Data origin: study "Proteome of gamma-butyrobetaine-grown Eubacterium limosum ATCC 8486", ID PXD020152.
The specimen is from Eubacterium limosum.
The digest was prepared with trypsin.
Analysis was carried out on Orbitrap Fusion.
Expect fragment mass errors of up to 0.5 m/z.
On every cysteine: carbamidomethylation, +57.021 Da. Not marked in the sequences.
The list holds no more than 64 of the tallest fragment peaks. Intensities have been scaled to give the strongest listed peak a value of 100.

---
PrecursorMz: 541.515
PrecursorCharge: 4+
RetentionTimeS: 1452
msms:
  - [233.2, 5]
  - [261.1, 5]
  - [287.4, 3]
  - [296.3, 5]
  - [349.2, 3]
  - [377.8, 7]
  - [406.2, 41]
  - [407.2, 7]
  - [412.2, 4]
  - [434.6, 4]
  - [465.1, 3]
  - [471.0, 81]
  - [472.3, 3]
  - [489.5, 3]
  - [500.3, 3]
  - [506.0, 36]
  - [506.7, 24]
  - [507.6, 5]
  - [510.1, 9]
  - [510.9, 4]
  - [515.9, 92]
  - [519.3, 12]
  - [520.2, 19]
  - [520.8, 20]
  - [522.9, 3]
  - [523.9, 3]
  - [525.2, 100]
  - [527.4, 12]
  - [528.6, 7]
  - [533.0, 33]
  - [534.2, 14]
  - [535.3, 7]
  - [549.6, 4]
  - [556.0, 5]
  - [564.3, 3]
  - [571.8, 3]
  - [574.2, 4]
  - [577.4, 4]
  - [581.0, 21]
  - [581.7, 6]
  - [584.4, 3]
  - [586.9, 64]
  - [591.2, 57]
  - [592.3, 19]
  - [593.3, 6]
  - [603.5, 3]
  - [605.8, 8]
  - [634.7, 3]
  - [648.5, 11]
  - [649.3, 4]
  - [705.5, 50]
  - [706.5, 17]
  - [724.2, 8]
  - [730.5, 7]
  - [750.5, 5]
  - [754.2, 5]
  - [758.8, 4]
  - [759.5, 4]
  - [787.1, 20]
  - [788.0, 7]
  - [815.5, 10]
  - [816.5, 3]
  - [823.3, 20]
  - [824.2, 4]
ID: AKDNHGGFIIGGQNYGQGSSR
Confidence: 0.99
Matched intensity: 50%; Bond coverage: 6 of 20; Measured neutral mass: 2162.031 Da
Peak annotations: y3 = 349.2 | y4 = 406.2 | y6 = 591.2 | y7 = 754.2 | b13^2 = 648.5 | b14^2 = 705.5 | b15^2 = 787.1 | b15^3 = 525.2 | b16^2 = 815.5 | b17^3 = 586.9 | b18^3 = 605.8 | b9^2 or b14^3 = 471.0 | y10^2 or b10^2 = 527.4 | y4 13C = 407.2 | y6 13C = 592.3